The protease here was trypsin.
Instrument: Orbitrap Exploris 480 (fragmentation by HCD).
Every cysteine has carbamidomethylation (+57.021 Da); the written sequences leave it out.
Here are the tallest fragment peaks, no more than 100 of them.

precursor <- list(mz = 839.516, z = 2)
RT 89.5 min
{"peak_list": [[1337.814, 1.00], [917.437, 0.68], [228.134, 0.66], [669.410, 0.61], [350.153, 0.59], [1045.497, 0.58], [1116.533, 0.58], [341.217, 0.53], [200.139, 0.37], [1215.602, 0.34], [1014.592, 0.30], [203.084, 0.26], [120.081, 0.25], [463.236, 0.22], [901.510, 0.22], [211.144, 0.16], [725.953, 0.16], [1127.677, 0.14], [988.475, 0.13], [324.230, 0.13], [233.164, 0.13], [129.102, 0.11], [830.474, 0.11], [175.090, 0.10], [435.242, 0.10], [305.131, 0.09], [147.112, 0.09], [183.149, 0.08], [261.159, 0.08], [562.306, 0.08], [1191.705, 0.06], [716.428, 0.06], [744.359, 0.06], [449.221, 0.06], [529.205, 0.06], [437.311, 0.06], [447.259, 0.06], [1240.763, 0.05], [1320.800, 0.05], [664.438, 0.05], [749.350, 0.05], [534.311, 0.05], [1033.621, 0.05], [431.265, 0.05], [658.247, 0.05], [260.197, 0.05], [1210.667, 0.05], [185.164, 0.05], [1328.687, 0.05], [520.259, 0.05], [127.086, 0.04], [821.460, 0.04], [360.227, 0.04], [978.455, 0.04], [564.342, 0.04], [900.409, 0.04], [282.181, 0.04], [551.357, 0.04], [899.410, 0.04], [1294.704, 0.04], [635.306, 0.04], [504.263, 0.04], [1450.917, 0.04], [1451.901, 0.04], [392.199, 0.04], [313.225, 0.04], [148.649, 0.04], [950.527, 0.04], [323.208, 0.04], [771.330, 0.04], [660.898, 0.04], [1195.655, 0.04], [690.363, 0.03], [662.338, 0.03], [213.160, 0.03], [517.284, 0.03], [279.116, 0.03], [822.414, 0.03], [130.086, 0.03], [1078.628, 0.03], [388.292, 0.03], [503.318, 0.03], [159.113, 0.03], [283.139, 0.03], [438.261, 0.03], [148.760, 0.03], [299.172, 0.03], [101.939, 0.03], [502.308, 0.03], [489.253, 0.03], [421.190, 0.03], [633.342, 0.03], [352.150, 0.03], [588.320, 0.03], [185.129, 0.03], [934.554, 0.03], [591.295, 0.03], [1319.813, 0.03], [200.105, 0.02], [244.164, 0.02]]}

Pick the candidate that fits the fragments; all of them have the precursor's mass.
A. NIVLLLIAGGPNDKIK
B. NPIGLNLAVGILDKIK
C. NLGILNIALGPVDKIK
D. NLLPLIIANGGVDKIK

(D)
Matched fragment ions of the b and y series: 7 for A, 4 for B, 7 for C and 18 for D.

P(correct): 99%
What each peak is: y1-H2O (129.102), y1-NH3 (130.086), y1 (147.112), int(LP-CO) (183.149), int(IA) (185.129), a2 (200.139), int(LP) (211.144), b2 (228.134), y2 (260.197), int(IAN) (299.172), a3 (313.225), b3-H2O (323.208), int(LLP) (324.230), b3 (341.217), y3 (388.292), int(LLPL) (437.311), y4 (503.318), b5 (551.357), y11++ (564.342), y13-NH3++ (660.898), b6 (664.438), y13++ (669.410), y7 (716.428), y14++ (725.953), y8 (830.474), y9 (901.510), y10 (1014.592), y11 (1127.677), y12 (1240.763), y13-H2O (1319.813), y13 (1337.814)
Probable second peptide in the scan: AMFIVAGAPANMDELK [z=2] - b2 (203.084), b3 (350.153), b4 (463.236), y4 (504.263), b5 (562.306), b6 (633.342), y5 (635.306), b7 (690.363), y6 (749.350), y8 (917.437), y9 (988.475), y10 (1045.497), y11 (1116.533), y12 (1215.602), y13 (1328.687)